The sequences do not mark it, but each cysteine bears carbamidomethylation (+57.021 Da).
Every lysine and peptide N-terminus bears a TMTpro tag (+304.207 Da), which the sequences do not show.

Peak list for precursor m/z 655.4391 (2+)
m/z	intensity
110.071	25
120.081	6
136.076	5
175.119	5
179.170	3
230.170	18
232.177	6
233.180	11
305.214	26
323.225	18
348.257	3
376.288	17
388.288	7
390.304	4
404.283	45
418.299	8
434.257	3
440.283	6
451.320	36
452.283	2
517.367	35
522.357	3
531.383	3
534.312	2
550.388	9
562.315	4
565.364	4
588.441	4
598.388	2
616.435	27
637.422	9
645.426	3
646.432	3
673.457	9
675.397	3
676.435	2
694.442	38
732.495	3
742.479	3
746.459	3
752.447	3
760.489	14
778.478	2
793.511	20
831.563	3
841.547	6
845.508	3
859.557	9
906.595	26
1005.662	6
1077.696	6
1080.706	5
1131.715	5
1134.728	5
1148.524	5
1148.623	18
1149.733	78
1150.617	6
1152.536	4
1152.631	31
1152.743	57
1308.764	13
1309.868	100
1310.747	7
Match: VLVGSVK
How sure: 90%
Could also be: VIVGSVK [10%]
Mods: only the fixed ones | Error: +0.8 ppm | Order taken from the database: none
Assigned peaks (top candidate): {"y_1": 451.320, "y_2": 550.388, "y_3": 637.422, "y_4": 694.442, "y_5": 793.511, "y_6": 906.595, "b_1": 404.283, "b_2": 517.367, "b_3": 616.435, "b_4": 673.457, "b_5": 760.489, "b_6": 859.557, "y_4-18": 676.435, "b_5-18": 742.479, "b_6-18": 841.547, "a_1": 376.288, "a_3": 588.441, "a_5": 732.495, "a_6": 831.563, "precursor-18^2+": 646.432, "precursor": 1309.868, "tag ion": 305.214}

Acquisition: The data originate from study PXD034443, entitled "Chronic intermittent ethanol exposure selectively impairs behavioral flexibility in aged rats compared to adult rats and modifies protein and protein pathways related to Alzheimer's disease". The sample analysed here came from Rattus norvegicus. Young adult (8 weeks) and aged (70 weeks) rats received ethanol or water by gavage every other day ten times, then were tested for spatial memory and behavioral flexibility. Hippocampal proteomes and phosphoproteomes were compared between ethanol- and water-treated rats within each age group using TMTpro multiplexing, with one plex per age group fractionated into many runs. Sample details: material: hippocampus; time: aged (70 weeks old at start); tmt mix: ethanol gavage and water gavage rats; fraction: 20. Digestion of the proteins employed trypsin. Instrument of acquisition: Q Exactive HF.